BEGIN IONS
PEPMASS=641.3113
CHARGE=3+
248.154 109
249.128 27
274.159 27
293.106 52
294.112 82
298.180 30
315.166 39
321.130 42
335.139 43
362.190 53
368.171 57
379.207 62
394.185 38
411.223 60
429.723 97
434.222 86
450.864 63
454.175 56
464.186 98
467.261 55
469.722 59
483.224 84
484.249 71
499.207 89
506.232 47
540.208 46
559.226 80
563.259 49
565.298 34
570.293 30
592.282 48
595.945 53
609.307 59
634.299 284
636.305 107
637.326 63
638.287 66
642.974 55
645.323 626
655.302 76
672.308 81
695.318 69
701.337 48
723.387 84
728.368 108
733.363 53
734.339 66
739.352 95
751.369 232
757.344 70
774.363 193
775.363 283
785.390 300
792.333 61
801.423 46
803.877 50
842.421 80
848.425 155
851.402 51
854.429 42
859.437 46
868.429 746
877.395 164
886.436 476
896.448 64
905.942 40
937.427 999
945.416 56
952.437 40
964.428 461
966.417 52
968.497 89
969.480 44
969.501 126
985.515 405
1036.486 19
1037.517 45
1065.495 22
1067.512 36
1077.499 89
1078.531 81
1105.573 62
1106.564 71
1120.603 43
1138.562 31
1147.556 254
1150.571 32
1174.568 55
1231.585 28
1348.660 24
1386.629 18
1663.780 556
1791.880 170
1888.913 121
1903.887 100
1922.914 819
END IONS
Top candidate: IIGHGSYGTVYEAYYTK
Confidence: 99%
Formula: C90H128N20O27 | Precursor mass error: -7.1 ppm | Matched intensity: 35% | Backbone bonds with an ion: 8 of 16 | From protein: Testis-specific serine/threonine-protein kinase 4 (Tssk4, Q9D411) | Position in protein: 30-46 | Precursor neutral mass: 1920.912 Da | Stretches of unproven order: I1-Y7, Y15-K17
Interpreted peaks:
937.427,y7
868.429,b9-18
645.323,y5
886.436,b9
985.515,b10
785.390,b8
774.363,y6
728.368,b7
484.249,b10-18(2+)
757.344,y6-17
411.223,y3
1348.660,b13
1036.486,y8

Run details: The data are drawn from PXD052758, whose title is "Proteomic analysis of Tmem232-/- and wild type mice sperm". The analysed material came from Mus musculus. Sample details: material: sperm from caudal epididymis; time: 8 weeks old; multiplexed genotypes: Tmem232 knockout and wild type. Digestion was done with trypsin. Acquisition was done on timsTOF Pro. The software merged each recognised isotope cluster into one peak at charge 1.